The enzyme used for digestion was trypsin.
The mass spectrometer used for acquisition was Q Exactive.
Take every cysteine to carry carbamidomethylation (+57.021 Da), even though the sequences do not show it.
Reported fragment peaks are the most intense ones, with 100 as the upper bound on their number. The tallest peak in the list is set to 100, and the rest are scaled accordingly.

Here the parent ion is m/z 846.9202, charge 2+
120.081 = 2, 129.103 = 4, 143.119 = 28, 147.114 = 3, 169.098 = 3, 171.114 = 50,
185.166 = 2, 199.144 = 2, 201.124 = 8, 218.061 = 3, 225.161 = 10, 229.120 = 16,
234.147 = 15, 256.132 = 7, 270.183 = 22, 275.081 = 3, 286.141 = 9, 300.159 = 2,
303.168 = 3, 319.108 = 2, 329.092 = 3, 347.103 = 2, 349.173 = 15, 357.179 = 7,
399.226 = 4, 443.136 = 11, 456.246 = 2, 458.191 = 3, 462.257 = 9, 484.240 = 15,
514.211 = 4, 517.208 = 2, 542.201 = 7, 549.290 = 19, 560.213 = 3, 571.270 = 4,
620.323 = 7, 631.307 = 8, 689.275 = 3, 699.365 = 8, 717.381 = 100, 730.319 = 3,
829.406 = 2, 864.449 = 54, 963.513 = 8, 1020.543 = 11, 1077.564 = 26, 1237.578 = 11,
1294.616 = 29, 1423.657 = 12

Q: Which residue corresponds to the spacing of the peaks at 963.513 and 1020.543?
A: Subtraction gives 57.030, which matches the residue mass of glycine (G) (57.021).

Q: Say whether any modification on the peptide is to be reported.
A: No, nothing to report.

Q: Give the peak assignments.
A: 120.08 -> Imm-F; 129.10 -> y1-H2O; 143.12 -> a2; 147.11 -> y1; 169.10 -> int. PA; 171.11 -> b2; 199.14 -> int. VV; 201.12 -> int. SI; 218.06 -> int. GC; 229.12 -> int. VE; 234.15 -> y2; 256.13 -> int. PAS; 270.18 -> b3; 275.08 -> int. GCG; 286.14 -> int. VEG; 329.09 -> int. EGC-H2O; 347.10 -> int. EGC; 349.17 -> y3; 399.23 -> b4; 456.25 -> b5; 462.26 -> y4; 484.24 -> int. PASID; 549.29 -> y5; 571.27 -> int. PASIDS; 620.32 -> y6; 699.37 -> y7-H2O; 717.38 -> y7; 730.32 -> b8; 864.45 -> y8; 963.51 -> y9; 1020.54 -> y10; 1077.56 -> y11; 1237.58 -> y12; 1294.62 -> y13; 1423.66 -> y14

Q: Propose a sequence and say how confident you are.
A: AVVEGCGGVFPASIDSK
Confidence: 0.99

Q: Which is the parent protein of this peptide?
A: 3-phosphoshikimate 1-carboxyvinyltransferase (C24_LOCUS3885, A0A5S9WKB0), residues 151 to 167; number of other genes with the same peptide: 2.